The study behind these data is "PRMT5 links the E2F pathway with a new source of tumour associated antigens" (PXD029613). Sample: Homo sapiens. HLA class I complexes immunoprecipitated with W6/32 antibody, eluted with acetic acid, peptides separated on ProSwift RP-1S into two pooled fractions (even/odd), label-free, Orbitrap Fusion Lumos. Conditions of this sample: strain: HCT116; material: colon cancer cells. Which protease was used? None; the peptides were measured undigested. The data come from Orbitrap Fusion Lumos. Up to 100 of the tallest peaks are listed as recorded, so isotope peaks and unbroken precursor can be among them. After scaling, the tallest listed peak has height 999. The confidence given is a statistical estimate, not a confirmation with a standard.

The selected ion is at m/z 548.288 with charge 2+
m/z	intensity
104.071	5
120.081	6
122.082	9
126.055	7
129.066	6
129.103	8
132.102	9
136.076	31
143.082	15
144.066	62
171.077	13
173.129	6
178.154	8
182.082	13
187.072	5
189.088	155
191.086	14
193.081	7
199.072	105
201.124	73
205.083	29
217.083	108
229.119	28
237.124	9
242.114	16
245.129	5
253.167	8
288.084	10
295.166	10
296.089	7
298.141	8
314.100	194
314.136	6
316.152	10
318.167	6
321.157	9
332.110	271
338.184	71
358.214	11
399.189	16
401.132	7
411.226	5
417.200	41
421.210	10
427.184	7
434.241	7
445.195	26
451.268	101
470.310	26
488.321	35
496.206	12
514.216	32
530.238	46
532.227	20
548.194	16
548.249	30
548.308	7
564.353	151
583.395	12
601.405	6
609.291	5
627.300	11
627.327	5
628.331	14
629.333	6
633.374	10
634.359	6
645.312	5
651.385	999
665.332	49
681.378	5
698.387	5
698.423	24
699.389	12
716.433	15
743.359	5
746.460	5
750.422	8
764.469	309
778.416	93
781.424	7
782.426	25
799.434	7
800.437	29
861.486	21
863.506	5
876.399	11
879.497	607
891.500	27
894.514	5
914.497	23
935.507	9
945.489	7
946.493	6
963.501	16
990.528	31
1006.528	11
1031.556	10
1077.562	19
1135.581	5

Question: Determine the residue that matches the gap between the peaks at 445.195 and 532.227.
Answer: Measured gap 87.032 versus residue mass 87.032: a match to serine (S).

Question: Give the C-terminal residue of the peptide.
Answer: Tyrosine, symbol Y.

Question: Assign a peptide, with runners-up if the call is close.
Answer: DTDISLIRY
Estimated confidence: 99%

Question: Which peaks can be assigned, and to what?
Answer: 182.082 [y1 +Y], 338.184 [y2 +R], 451.268 [y3 +I], 564.353 [y4 +L], 651.385 [y5 +S], 764.469 [y6 +I], 879.497 [y7 +D], 217.083 [b2 +DT], 332.110 [b3 +D], 445.195 [b4 +I], 532.227 [b5 +S], 645.312 [b6 +L], 914.497 [b8 +IR], 321.157 [y2-NH3], 434.241 [y3-NH3], 633.374 [y5-H2O], 634.359 [y5-NH3], 746.460 [y6-H2O], 861.486 [y7-H2O], 199.072 [b2-H2O], 314.100 [b3-H2O], 427.184 [b4-H2O], 514.216 [b5-H2O], 627.300 [b6-H2O], 189.088 [a2], 417.200 [a4], 173.129 [internal-IS-CO], 201.124 [internal-IS], 229.119 [internal-DI], 298.141 [internal-DIS-H2O], 316.152 [internal-DIS], 470.310 [internal-SLIR], 136.076 [Y immonium]

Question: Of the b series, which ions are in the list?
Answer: b2, b3, b4, b5, b6 and b8.

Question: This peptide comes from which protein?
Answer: Negative elongation factor C/D (NELFCD, Q8IXH7), residues 524 to 532.

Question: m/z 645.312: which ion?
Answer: The peak at m/z 645.312 is b6: the first 6 residues (DTDISL), charge 1+.